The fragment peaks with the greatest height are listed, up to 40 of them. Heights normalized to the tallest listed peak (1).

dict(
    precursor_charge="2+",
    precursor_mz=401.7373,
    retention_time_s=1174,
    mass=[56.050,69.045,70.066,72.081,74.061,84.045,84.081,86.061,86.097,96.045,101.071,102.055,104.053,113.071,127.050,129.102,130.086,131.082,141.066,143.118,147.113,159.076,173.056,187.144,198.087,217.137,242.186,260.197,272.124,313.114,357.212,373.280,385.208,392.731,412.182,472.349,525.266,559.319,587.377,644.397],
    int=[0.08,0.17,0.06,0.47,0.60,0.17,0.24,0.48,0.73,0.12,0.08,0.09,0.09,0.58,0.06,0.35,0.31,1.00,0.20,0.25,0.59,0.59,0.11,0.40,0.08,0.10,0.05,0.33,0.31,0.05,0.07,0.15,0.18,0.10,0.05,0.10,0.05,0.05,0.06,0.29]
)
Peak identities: 131.082 (a2), 86.097 (L/I immonium), 74.061 (T immonium), 147.113 (y1), 159.076 (b2), 72.081 (V immonium), 129.102 (y1-H2O), 260.197 (y2), 272.124 (int GDV), 130.086 (y1-NH3), 644.397 (y6), 84.081 (K-NH3 immonium), 141.066 (b2-H2O), 385.208 (int GDVL), 373.280 (y3), 173.056 (int GD), 472.349 (y4), 392.731 (parent-H2O++), 198.087 (b3-H2O), 587.377 (y5), 525.266 (b6-H2O), 242.186 (y2-H2O), 412.182 (b5-H2O), 313.114 (b4-H2O)
Assignment: GTGDVLLK, 0.99
PTMs: none; Chemical formula: C35H63N9O12; Explained intensity: 71%; Cleavages seen: 6 of 7; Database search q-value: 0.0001; Protein: Exported protein (VSAL_I2192, B6EIK7); Organism: Aliivibrio salmonicida; Order not fixed by the main ion series: G1-T2

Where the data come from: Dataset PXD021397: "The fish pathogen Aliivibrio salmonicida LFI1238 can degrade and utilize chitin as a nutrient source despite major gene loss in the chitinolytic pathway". organism=Aliivibrio salmonicida LFI1238. Recorded for this sample: strain: LFI1238; medium: minimal medium with 1% beta-chitin as sole carbon source; time: mid-exponential phase. Protein digestion was performed with trypsin. Instrument = Q Exactive; fragmentation = HCD.